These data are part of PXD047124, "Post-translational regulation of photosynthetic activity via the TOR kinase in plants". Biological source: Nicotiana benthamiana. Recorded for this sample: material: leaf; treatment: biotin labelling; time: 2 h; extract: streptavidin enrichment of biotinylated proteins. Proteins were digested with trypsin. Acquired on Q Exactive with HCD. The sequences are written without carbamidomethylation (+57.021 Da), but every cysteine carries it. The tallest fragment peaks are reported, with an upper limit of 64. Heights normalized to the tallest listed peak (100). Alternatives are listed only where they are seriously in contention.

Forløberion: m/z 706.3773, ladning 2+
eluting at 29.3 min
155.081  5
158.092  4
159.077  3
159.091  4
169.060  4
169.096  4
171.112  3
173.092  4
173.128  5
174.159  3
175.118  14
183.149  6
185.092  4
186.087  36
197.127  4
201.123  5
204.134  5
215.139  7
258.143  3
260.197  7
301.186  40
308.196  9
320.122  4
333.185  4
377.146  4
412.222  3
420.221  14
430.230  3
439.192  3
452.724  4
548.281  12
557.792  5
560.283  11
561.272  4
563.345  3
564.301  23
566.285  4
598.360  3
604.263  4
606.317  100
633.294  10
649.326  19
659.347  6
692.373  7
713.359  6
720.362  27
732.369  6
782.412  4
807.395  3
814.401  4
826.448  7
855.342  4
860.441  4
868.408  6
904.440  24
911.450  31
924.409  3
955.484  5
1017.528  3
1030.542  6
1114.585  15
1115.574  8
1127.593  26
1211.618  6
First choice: LSPPLPDYVEPGK
ID confidence: 0.99
Chemical formula: C66H102N14O20
Share of listed intensity explained: 37%
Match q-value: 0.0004
Protein match: Mitochondrial-processing peptidase subunit alpha-like (LOC107801938, A0AC58TMS2)
Position in protein: 62-74
Residues the ladder does not order: L1-S2, D7-V9, G12-K13
Fragment assignments:
mz,ion
204.134,y2 +GK
301.186,y3 +P
430.230,y4 +E
807.395,y7 +DYV
904.440,y8 +P
452.724,y8++
1017.528,y9 +L
1114.585,y10 +P
557.792,y10++
1211.618,y11 +P
606.317,y11++
201.123,b2 +LS
412.222,y4-H2O
173.128,a2
308.196,internal-PPL
604.263,internal-PDYVE